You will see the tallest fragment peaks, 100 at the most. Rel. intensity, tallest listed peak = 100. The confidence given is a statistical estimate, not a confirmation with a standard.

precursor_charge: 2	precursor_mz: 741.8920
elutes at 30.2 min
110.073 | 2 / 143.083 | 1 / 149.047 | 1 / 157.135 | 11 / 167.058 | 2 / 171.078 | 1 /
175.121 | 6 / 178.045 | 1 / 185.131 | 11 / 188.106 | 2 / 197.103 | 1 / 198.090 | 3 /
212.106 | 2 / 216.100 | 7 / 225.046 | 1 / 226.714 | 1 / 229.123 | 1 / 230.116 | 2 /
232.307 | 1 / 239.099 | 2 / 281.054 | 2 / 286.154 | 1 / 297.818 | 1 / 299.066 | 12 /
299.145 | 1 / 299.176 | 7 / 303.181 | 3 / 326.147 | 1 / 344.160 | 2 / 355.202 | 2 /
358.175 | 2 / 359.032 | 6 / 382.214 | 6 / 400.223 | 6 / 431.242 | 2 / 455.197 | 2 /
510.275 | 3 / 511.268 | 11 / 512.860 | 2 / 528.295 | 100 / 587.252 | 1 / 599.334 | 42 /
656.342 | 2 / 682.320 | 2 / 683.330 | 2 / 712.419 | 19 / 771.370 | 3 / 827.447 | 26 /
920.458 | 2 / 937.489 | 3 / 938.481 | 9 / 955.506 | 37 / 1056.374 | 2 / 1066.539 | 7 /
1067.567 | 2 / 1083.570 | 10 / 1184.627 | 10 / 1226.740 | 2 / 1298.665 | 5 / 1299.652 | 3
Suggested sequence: ALITQQDLAPQQR with an M+1 precursor, 0.90
Chemical formula: C63H108N20O21 | Species: Homo sapiens | Neutral mass: 1481.769 Da (M+1 peak) | Order taken from the database: A1-L2
Interpreted peaks: 157.14 = a2; 175.12 = y1; 185.13 = b2; 212.11 = internal TQ-H2O; 229.12 = internal DL; 230.12 = internal TQ; 286.15 = y2-NH3; 303.18 = y2; 358.18 = internal TQQ; 431.24 = y3; 511.27 = y4-NH3; 528.30 = y4; 599.33 = y5; 712.42 = y6; 827.45 = y7; 937.49 = y8-H2O; 938.48 = y8-NH3; 955.51 = y8; 1066.54 = y9-NH3; 1083.57 = y9; 1184.63 = y10

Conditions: The sample was taken from Homo sapiens. Fragmentation was carried out by HCD.